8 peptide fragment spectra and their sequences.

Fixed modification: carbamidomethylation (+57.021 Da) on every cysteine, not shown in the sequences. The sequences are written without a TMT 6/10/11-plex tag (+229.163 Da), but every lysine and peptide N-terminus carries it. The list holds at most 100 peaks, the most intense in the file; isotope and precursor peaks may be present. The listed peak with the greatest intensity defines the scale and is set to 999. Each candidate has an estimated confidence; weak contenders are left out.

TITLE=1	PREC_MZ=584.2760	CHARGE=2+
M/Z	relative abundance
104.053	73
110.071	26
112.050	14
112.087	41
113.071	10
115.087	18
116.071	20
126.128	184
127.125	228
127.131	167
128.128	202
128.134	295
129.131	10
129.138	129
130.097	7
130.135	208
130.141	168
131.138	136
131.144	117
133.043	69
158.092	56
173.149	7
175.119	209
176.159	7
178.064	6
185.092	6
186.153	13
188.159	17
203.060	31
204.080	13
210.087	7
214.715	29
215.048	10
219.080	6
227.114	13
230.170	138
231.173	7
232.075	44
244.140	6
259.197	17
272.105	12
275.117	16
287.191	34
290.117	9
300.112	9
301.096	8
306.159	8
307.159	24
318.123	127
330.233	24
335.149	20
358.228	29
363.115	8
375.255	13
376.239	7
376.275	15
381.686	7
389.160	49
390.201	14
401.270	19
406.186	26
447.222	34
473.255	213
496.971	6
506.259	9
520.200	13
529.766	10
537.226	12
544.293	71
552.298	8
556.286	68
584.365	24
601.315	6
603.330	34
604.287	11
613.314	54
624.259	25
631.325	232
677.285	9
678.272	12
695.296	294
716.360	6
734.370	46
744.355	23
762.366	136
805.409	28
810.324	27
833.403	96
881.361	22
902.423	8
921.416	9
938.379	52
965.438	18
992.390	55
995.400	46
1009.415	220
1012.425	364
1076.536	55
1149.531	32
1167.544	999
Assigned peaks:
* 104.053 = Imm-M
* 112.087 = Imm-R-NH3
* 126.128 = reporter ion
* 127.125 = reporter ion
* 127.131 = reporter ion
* 128.128 = reporter ion
* 128.134 = reporter ion
* 129.131 = reporter ion
* 129.138 = reporter ion
* 130.135 = reporter ion
* 130.141 = reporter ion
* 131.138 = reporter ion
* 131.144 = reporter ion
* 133.043 = Imm-C(cam)
* 158.092 = y1-NH3
* 175.119 = y1
* 204.080 = int(AC-CO)
* 219.080 = int(SM)
* 230.170 = cleaved tag
* 231.173 = cleaved tag iso1
* 232.075 = int(AC)
* 259.197 = a1
* 272.105 = int(ASM-H2O)
* 287.191 = b1
* 290.117 = int(ASM)
* 318.123 = y2-NH3
* 330.233 = a2
* 335.149 = y2
* 358.228 = b2
* 363.115 = int(MAC)
* 389.160 = y3-NH3
* 406.186 = y3
* 473.255 = b3
* 520.200 = y4-NH3
* 537.226 = y4
* 544.293 = b4
* 603.330 = a5
* 613.314 = b5-H2O
* 624.259 = y5
* 631.325 = b5
* 677.285 = y6-H2O
* 678.272 = y6-NH3
* 695.296 = y6
* 734.370 = a6
* 744.355 = b6-H2O
* 762.366 = b6
* 805.409 = a7
* 810.324 = y7
* 833.403 = b7
* 881.361 = y8
* 1167.544 = p
Possible peptides:
  GADASMACR (secure)

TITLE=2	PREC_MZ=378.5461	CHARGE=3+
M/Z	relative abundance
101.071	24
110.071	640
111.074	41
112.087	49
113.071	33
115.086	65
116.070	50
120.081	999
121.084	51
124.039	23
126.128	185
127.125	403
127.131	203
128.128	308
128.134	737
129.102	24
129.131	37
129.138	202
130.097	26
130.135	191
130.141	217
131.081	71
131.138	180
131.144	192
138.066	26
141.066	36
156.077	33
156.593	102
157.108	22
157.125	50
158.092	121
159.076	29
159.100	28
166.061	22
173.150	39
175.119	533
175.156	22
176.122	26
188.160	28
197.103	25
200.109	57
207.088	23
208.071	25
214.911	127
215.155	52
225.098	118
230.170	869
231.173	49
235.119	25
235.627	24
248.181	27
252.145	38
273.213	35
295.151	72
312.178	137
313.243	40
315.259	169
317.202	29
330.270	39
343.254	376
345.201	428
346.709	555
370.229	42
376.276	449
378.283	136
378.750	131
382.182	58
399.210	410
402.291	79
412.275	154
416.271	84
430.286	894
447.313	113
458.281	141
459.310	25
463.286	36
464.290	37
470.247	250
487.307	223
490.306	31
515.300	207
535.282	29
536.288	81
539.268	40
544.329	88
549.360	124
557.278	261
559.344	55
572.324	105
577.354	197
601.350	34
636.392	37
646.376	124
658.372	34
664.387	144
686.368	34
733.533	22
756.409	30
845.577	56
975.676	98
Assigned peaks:
* 110.071 = Imm-H
* 111.074 = Imm-H iso1
* 112.087 = Imm-R-NH3
* 120.081 = Imm-F
* 121.084 = Imm-F iso1
* 126.128 = reporter ion
* 127.125 = reporter ion
* 127.131 = reporter ion
* 128.128 = reporter ion
* 128.134 = reporter ion
* 129.131 = reporter ion
* 129.138 = reporter ion
* 130.135 = reporter ion
* 130.141 = reporter ion
* 131.081 = int(SA-CO)
* 131.138 = reporter ion
* 131.144 = reporter ion
* 141.066 = int(SA-H2O)
* 156.593 = y2^2
* 157.108 = y1-H2O
* 158.092 = y1-NH3
* 159.076 = int(SA)
* 175.119 = y1
* 176.122 = y1 iso1
* 197.103 = int(SH-CO)
* 200.109 = y3^2
* 207.088 = int(SH-H2O)
* 225.098 = int(SH)
* 230.170 = cleaved tag
* 231.173 = cleaved tag iso1
* 235.627 = y4^2
* 295.151 = y2-NH3
* 312.178 = y2
* 315.259 = a1
* 343.254 = b1
* 382.182 = y3-NH3
* 399.210 = y3
* 402.291 = a2
* 412.275 = b2-H2O
* 430.286 = b2
* 470.247 = y4
* 539.268 = y5-H2O
* 549.360 = a3
* 557.278 = y5
* 559.344 = b3-H2O
* 577.354 = b3
* 636.392 = a4
* 646.376 = b4-H2O
* 664.387 = b4
Possible peptides:
  ISFSASHR (secure)

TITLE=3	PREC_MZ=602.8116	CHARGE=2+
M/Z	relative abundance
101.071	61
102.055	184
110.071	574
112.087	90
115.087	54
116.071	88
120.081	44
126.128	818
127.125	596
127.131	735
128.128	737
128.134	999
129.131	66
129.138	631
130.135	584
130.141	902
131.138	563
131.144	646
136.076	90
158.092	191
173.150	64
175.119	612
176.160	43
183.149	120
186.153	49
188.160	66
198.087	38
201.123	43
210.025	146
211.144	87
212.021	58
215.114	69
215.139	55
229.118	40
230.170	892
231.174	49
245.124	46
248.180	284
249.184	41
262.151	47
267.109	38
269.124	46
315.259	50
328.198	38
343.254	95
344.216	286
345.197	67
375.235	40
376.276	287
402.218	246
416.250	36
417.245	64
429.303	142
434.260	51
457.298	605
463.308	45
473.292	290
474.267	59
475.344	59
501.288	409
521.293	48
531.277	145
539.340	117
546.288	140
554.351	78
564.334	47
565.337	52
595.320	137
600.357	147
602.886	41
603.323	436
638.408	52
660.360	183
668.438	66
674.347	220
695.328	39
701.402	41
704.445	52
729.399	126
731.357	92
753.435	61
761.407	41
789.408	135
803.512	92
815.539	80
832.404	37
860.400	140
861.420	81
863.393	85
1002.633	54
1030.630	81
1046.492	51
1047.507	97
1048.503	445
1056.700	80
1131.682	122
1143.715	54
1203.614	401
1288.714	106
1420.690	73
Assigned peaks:
* 102.055 = Imm-E
* 112.087 = Imm-R-NH3
* 126.128 = reporter ion
* 127.125 = reporter ion
* 127.131 = reporter ion
* 128.128 = reporter ion
* 128.134 = reporter ion
* 129.131 = reporter ion
* 129.138 = reporter ion
* 130.135 = reporter ion
* 130.141 = reporter ion
* 131.138 = reporter ion
* 131.144 = reporter ion
* 158.092 = y1-NH3
* 175.119 = y1
* 215.114 = y2-NH3
* 230.170 = cleaved tag
* 231.174 = cleaved tag iso1
* 328.198 = y3-NH3
* 416.250 = b1
* 474.267 = y4
* 531.277 = b2
* 674.347 = y6
* 731.357 = b4
* 832.404 = a5
* 860.400 = b5
Possible peptides:
  WDAEELGR (probable)

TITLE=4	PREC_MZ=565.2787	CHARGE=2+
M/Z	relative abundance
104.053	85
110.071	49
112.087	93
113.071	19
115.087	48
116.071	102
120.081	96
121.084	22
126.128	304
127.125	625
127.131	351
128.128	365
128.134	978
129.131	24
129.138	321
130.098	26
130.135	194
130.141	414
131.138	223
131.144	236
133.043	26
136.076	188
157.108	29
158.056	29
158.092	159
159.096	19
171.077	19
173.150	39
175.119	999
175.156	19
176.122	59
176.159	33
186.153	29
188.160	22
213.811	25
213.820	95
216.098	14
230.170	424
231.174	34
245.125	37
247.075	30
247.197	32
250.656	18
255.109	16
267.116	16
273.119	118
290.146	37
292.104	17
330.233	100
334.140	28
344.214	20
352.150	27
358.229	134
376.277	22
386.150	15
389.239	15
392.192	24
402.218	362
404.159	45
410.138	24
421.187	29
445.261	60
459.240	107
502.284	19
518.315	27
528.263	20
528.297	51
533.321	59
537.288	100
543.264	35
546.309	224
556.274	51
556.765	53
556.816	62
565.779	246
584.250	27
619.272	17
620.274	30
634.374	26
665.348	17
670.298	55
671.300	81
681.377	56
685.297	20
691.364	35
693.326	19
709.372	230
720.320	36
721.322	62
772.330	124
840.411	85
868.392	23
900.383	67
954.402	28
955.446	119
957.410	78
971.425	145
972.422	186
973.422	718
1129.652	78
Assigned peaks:
* 104.053 = Imm-M
* 112.087 = Imm-R-NH3
* 126.128 = reporter ion
* 127.125 = reporter ion
* 127.131 = reporter ion
* 128.128 = reporter ion
* 128.134 = reporter ion
* 129.131 = reporter ion
* 129.138 = reporter ion
* 130.135 = reporter ion
* 130.141 = reporter ion
* 131.138 = reporter ion
* 131.144 = reporter ion
* 136.076 = Imm-Y
* 157.108 = y1-H2O
* 158.092 = y1-NH3
* 159.096 = y1-NH3 iso1
* 175.119 = y1
* 176.122 = y1 iso1
* 230.170 = cleaved tag
* 231.174 = cleaved tag iso1
* 247.075 = int(MD)
* 273.119 = y2-NH3
* 290.146 = y2
* 330.233 = a1
* 334.140 = int(STY-H2O)
* 352.150 = int(STY)
* 358.229 = b1
* 404.159 = y3-NH3
* 410.138 = int(YMD)
* 421.187 = y3
* 445.261 = b2
* 518.315 = a3
* 528.297 = b3-H2O
* 546.309 = b3
* 556.274 = p-H2O^2
* 556.765 = p-NH3^2
* 584.250 = y4
* 681.377 = a4
* 685.297 = y5
* 691.364 = b4-H2O
* 709.372 = b4
* 772.330 = y6
* 840.411 = b5
* 955.446 = b6
Possible peptides:
  QSTYMDR (secure)

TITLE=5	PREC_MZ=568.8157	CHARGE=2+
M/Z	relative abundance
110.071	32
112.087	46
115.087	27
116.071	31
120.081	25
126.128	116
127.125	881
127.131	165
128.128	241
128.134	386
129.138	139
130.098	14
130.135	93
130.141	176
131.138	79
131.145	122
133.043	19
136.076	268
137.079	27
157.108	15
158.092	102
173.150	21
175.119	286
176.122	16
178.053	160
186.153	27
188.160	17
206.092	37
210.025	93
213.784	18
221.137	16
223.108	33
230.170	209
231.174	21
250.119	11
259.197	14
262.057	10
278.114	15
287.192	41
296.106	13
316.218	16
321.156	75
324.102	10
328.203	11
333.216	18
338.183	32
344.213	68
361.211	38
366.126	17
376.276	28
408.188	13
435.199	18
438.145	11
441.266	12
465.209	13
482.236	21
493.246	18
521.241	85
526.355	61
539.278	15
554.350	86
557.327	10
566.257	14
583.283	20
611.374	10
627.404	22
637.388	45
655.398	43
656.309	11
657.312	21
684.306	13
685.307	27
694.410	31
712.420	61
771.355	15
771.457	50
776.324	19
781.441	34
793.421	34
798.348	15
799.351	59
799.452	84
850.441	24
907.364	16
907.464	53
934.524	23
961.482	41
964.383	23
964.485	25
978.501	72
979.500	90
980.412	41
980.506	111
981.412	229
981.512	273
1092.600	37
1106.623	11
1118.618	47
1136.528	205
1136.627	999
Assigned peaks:
* 112.087 = Imm-R-NH3
* 126.128 = reporter ion
* 127.125 = reporter ion
* 127.131 = reporter ion
* 128.128 = reporter ion
* 128.134 = reporter ion
* 129.138 = reporter ion
* 130.135 = reporter ion
* 130.141 = reporter ion
* 131.138 = reporter ion
* 131.145 = reporter ion
* 136.076 = Imm-Y
* 137.079 = Imm-Y iso1
* 157.108 = y1-H2O
* 158.092 = y1-NH3
* 175.119 = y1
* 176.122 = y1 iso1
* 230.170 = cleaved tag
* 231.174 = cleaved tag iso1
* 259.197 = a1
* 287.192 = b1
* 316.218 = a2
* 321.156 = y2-NH3
* 338.183 = y2
* 344.213 = b2
* 408.188 = y3-NH3
* 441.266 = b3
* 465.209 = y4-NH3
* 482.236 = y4
* 526.355 = a4
* 554.350 = b4
* 566.257 = y5-NH3
* 583.283 = y5
* 627.404 = a5
* 637.388 = b5-H2O
* 655.398 = b5
* 694.410 = b6-H2O
* 712.420 = b6
* 771.457 = a7
* 781.441 = b7-H2O
* 793.421 = y7
* 799.452 = b7
* 850.441 = y8
* 1136.627 = p
Possible peptides:
  GGPLTGSYR (secure)

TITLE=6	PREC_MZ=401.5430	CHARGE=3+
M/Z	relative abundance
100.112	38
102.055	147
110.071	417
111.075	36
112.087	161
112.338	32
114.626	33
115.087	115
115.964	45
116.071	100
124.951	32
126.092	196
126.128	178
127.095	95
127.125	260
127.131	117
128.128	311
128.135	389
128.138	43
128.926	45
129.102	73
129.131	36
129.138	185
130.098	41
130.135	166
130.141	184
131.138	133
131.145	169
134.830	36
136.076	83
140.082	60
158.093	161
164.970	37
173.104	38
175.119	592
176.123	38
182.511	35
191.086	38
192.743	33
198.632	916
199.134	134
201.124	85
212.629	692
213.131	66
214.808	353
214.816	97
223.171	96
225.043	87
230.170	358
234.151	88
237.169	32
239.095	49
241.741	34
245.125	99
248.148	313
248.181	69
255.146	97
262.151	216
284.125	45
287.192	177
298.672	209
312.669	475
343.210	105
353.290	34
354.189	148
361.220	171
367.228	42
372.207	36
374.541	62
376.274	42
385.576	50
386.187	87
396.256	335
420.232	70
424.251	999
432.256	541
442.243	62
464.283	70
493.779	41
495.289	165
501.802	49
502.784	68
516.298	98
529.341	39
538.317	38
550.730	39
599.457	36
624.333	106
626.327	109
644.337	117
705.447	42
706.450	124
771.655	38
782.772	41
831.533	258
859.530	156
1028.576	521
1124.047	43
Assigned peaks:
* 102.055 = Imm-E
* 110.071 = Imm-H
* 111.075 = Imm-H iso1
* 112.087 = Imm-R-NH3
* 126.128 = reporter ion
* 127.125 = reporter ion
* 127.131 = reporter ion
* 128.128 = reporter ion
* 128.135 = reporter ion
* 128.138 = reporter ion
* 129.131 = reporter ion
* 129.138 = reporter ion
* 130.135 = reporter ion
* 130.141 = reporter ion
* 131.138 = reporter ion
* 131.145 = reporter ion
* 158.093 = y1-NH3
* 175.119 = y1
* 176.123 = y1 iso1
* 212.629 = b2^2
* 213.131 = b2^2 iso1
* 230.170 = cleaved tag
* 245.125 = y2-NH3
* 248.148 = b3^2
* 262.151 = y2
* 287.192 = b1
* 312.669 = b4^2
* 343.210 = y3-H2O
* 361.220 = y3
* 386.187 = b5^2
* 396.256 = a2
* 424.251 = b2
* 432.256 = y4
* 495.289 = b3
* 624.333 = b4
* 644.337 = y6-CH4SO
Possible peptides:
  GHAEM[+15.9949]AVSR (secure)

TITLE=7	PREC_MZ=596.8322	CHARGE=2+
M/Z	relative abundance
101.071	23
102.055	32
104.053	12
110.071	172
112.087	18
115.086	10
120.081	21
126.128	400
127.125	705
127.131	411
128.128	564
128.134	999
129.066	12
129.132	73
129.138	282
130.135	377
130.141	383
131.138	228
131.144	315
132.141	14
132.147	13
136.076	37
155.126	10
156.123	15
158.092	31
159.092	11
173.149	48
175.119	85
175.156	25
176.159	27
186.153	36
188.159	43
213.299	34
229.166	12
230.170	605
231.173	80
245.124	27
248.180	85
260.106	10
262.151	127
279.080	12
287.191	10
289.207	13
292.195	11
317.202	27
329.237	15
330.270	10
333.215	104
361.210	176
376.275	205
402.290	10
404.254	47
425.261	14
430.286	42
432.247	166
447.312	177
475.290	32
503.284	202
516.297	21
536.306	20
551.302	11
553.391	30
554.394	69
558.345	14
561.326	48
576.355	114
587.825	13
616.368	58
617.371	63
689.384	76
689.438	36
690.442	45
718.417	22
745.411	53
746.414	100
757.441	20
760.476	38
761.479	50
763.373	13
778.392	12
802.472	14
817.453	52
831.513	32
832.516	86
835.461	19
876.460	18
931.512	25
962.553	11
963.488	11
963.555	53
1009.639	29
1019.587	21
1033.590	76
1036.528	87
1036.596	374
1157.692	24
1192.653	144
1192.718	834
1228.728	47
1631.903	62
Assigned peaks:
* 101.071 = Imm-Q
* 102.055 = Imm-E
* 104.053 = Imm-M
* 112.087 = Imm-R-NH3
* 126.128 = reporter ion
* 127.125 = reporter ion
* 127.131 = reporter ion
* 128.128 = reporter ion
* 128.134 = reporter ion
* 129.132 = reporter ion
* 129.138 = reporter ion
* 130.135 = reporter ion
* 130.141 = reporter ion
* 131.138 = reporter ion
* 131.144 = reporter ion
* 132.141 = reporter ion iso1
* 132.147 = reporter ion iso1
* 158.092 = y1-NH3
* 175.119 = y1
* 230.170 = cleaved tag
* 231.173 = cleaved tag iso1
* 245.124 = y2-NH3
* 262.151 = y2
* 289.207 = a1
* 317.202 = b1
* 402.290 = a2
* 430.286 = b2
* 561.326 = b3
* 587.825 = p-H2O^2
* 689.384 = b4
* 763.373 = y6
* 802.472 = b5
* 876.460 = y7
* 931.512 = b6
* 1192.653 = p
Possible peptides:
  SLMQLESR (probable)

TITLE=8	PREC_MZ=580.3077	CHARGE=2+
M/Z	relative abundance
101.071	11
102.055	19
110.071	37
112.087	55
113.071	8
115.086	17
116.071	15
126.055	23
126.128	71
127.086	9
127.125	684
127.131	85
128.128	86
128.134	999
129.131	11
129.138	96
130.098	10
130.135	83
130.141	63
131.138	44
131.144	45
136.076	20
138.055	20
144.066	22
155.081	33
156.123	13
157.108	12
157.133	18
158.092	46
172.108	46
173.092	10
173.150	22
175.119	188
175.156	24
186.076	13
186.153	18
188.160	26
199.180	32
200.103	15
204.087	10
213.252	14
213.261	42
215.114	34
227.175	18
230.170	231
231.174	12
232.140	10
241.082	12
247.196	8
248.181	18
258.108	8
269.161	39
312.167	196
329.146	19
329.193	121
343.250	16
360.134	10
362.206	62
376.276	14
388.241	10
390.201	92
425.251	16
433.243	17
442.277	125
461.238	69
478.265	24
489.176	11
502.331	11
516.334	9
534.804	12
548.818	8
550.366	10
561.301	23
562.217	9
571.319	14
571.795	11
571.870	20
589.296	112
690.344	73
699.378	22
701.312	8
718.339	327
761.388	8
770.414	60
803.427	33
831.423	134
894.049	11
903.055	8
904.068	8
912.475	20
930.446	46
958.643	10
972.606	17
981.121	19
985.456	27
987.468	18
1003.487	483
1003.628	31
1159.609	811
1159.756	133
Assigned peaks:
* 101.071 = Imm-Q
* 102.055 = Imm-E
* 112.087 = Imm-R-NH3
* 126.128 = reporter ion
* 127.125 = reporter ion
* 127.131 = reporter ion
* 128.128 = reporter ion
* 128.134 = reporter ion
* 129.131 = reporter ion
* 129.138 = reporter ion
* 130.135 = reporter ion
* 130.141 = reporter ion
* 131.138 = reporter ion
* 131.144 = reporter ion
* 157.108 = y1-H2O
* 158.092 = y1-NH3
* 175.119 = y1
* 215.114 = y2-NH3
* 230.170 = cleaved tag
* 231.174 = cleaved tag iso1
* 232.140 = y2
* 312.167 = y3-NH3
* 329.146 = int(AQE)
* 329.193 = y3
* 362.206 = a1
* 390.201 = b1
* 425.251 = y4-NH3
* 433.243 = a2
* 442.277 = y4
* 461.238 = b2
* 561.301 = a3
* 571.319 = y5
* 571.795 = p-NH3^2
* 589.296 = b3
* 690.344 = a4
* 699.378 = y6
* 701.312 = b4-NH3
* 718.339 = b4
* 770.414 = y7
* 803.427 = a5
* 831.423 = b5
* 1159.609 = p
Possible peptides:
  CAQELPGR (secure)

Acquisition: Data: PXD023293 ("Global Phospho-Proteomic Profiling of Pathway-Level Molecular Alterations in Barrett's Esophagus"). Taxonomy: Homo sapiens. Enzyme: trypsin. The measurements were made on Q Exactive HF-X. Fragment m/z values are singly charged equivalents where a charge could be assigned, and as recorded otherwise.